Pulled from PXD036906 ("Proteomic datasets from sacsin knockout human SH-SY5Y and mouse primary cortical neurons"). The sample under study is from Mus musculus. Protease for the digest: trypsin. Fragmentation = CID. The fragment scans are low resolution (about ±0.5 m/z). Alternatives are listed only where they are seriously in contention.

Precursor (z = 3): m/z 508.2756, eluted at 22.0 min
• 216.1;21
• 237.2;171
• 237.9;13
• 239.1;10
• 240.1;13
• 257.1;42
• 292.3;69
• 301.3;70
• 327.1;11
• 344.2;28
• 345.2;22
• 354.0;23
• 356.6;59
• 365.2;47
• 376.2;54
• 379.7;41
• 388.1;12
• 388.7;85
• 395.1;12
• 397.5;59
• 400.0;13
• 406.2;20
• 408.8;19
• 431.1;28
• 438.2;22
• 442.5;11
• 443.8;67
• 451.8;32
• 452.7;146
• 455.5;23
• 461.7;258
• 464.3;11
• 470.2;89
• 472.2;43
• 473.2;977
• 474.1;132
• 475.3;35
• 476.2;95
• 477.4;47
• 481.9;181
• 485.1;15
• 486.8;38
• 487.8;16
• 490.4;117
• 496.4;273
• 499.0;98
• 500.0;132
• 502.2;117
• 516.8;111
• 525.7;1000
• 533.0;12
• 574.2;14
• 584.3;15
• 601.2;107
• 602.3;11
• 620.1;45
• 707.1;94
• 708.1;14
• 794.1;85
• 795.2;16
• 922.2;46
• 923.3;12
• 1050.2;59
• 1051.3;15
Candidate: [+229.1629]-SDTSSSQQPK[+229.1629]
Match confidence: very strong, 99%
Modifications: a TMT 6/10/11-plex tag on the N-terminus and a TMT 6/10/11-plex tag on K10
Elemental formula: C57[13C]8H109N15[15N]2O24
Precursor error: +0.6 ppm
Explained intensity: 66%
Taxon: Mus musculus
Measured neutral mass: 1521.805 Da
What each peak is: 237.2 [y(2)²⁺], 354.0 [b(5)²⁺], 365.2 [y(4)²⁺], 376.2 [y(1)], 388.7 [b(6)-H2O²⁺], 397.5 [b(6)²⁺], 452.7 [b(7)-H2O²⁺ or y(6)²⁺], 461.7 [b(7)²⁺], 473.2 [y(2)], 474.1 [y(2)+i], 502.2 [p-H2O³⁺], 516.8 [b(8)-H2O²⁺], 525.7 [b(8)²⁺], 601.2 [y(3)], 602.3 [y(3)+i], 620.1 [b(4)], 707.1 [b(5)], 708.1 [b(5)+i], 794.1 [b(6)], 795.2 [b(6)+i], 922.2 [b(7)], 923.3 [b(7)+i], 1050.2 [b(8)], 1051.3 [b(8)+i]